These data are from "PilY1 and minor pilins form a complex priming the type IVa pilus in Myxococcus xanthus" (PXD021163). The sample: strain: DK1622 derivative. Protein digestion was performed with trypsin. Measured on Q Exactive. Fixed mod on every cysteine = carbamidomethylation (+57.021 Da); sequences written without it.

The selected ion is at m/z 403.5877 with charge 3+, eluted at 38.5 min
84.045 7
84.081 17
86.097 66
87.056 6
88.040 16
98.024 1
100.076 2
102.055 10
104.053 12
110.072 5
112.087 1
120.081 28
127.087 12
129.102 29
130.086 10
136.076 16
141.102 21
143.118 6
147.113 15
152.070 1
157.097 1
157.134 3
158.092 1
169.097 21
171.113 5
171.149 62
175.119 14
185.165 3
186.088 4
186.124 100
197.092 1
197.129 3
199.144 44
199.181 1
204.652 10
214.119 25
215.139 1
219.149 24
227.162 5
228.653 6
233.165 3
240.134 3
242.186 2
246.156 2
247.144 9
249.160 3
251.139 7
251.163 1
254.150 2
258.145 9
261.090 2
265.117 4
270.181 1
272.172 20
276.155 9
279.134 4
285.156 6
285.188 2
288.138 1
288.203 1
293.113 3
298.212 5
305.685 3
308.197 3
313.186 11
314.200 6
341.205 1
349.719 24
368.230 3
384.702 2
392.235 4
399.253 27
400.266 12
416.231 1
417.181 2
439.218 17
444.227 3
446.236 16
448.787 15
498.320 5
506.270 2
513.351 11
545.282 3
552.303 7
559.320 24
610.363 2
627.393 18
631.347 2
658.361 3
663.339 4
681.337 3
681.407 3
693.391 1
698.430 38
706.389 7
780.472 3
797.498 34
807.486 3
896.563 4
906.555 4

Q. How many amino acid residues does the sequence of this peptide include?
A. Residues: 11.

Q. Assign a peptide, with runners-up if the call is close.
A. NVVVVANLKPR
How sure: 99%

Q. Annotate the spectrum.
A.
84.081,imm(K-NH3)
86.097,imm(L/I)
87.056,a1
112.087,imm(R-NH3)
143.118,int(VA-CO)
158.092,y1-NH3
171.113,int(VA)
171.149,int(VV-CO)
175.119,y1
186.088,int(AN)
186.124,a2
197.092,b2-NH3
199.144,int(VV)
214.119,b2
242.186,int(LK)
270.181,int(VVA)
272.172,y2
285.156,int(VAN)
298.212,int(VVV)
305.685,y5-NH3++
313.186,b3
314.200,y5++
341.205,y6-NH3++
349.719,y6++
399.253,y7++
400.266,y3
448.787,y8++
498.320,y9++
513.351,y4
610.363,y5-NH3
627.393,y5
681.407,y6-NH3
698.430,y6
780.472,y7-NH3
797.498,y7
896.563,y8